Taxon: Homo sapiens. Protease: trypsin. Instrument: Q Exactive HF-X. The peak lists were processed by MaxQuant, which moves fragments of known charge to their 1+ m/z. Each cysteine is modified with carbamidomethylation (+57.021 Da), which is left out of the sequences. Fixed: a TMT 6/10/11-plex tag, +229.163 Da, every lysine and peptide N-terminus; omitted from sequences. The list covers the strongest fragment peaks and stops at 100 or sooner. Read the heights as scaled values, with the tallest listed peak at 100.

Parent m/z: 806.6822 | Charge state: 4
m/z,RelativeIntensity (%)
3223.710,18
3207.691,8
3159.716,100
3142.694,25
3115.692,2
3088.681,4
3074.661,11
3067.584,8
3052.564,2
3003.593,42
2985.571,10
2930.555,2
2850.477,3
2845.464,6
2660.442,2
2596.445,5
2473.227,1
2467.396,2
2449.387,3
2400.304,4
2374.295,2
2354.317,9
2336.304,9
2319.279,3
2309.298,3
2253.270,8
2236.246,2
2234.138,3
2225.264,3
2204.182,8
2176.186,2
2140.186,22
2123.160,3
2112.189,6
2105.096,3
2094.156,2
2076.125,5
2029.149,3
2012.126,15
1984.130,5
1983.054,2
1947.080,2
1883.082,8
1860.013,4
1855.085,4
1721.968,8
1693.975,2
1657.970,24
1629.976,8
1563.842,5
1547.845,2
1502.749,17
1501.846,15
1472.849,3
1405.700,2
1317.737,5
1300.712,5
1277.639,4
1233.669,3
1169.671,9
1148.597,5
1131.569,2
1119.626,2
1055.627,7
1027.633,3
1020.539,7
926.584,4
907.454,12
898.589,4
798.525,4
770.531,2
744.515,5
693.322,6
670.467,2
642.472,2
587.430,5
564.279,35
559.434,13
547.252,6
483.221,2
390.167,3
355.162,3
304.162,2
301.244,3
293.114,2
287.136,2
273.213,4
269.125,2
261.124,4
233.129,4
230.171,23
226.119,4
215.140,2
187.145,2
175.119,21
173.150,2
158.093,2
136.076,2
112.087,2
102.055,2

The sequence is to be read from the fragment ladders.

Precursor m/z 806.6822, charge 4+, neutral mass 3222.700 Da.

y fragments, read from the C-terminus, starting with one water and one proton (19.018):
y1 175.119: +156.101 = R
y2 304.162: +129.043 = E
y4 564.279: +260.117 = a gap, perhaps L/I + M(+15.99), or P + Y
y5 693.322: +129.043 = E
y7 907.454: +214.132 = a gap, perhaps L/I + T
y8 1020.539: +113.085 = L/I
y9 1148.597: +128.058 = Q
y10 1277.639: +129.042 = E
y11 1405.700: +128.061 = Q
y12 1502.749: +97.049 = P
y13 1860.013: +357.264 = K(+229.16)
y15 2105.096: +245.083 = a gap, perhaps M + N
y16 2234.138: +129.042 = E
Last y ion to MH+: 989.57 = residues left unassigned

b series from the N-terminal end, starting value H+ (1.007):
b1 587.430: +586.423 = K(+229.16) with the terminal +229.16
b? 1119.626: +532.196 = residues left unassigned
b? 1233.669: +114.043 = N
b? 1721.968: +488.299 = a gap, perhaps K(+229.16) + M
b? 1947.080: +225.112 = a gap, perhaps P + Q
b? 2076.125: +129.045 = E
b? 2204.182: +128.057 = Q
b? 2660.442: +456.260 = residues left unassigned

From b 587.430, y 2234.138 and the neutral mass: 403.15 = residues left unassigned
From b 1233.669, y 1860.013 and the neutral mass: 131.03 = M

That gives K{403.15}ENMKPQEQL{214.132}E{260.117}ER; these steps do not settle the rest. Read L as L or I.

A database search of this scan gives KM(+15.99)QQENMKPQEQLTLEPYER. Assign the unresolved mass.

- M(+15.99)QQ: calculated 403.153, observed 403.15
- TL: calculated 214.132, observed 214.132
- PY: calculated 260.116, observed 260.117
The whole peptide comes to 3222.699 Da, against 3222.700 measured.

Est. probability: 99%
Interpreted peaks: y1 at 175.119, y2 at 304.162, y4 at 564.279, y5 at 693.322, y7 at 907.454, y8 at 1020.539, y9 at 1148.597, y10 at 1277.639, y11 at 1405.700, y12 at 1502.749, y13 at 1860.013, y15 at 2105.096, y16 at 2234.138, b1 at 587.430, b5 at 1119.626, b6 at 1233.669, b8 at 1721.968, b10 at 1947.080, b11 at 2076.125, b12 at 2204.182, b16 at 2660.442, y1-NH3 at 158.093, y2-NH3 at 287.136, y4-NH3 at 547.252, y9-NH3 at 1131.569, y18-NH3 at 2473.227, b2-CH4SO at 670.467, b3-CH4SO at 798.525, b4-CH4SO at 926.584, b5-CH4SO at 1055.627, b6-CH4SO at 1169.671, b7-CH4SO at 1300.712, b8-CH4SO at 1657.970, b10-CH4SO at 1883.082, b11-CH4SO at 2012.126, b12-CH4SO at 2140.186, b13-CH4SO at 2253.270, b14-CH4SO at 2354.317, b14-H2O at 2400.304, b15-CH4SO at 2467.396, b16-CH4SO at 2596.445, a1 at 559.434, a8 at 1693.975, a12 at 2176.186, parent at 3223.710, int. PQE at 355.162, int. EPY at 390.167, int. PQEQ at 483.221, E immonium at 102.055, R-NH3 immonium at 112.087, Y immonium at 136.076, tag ion at 230.171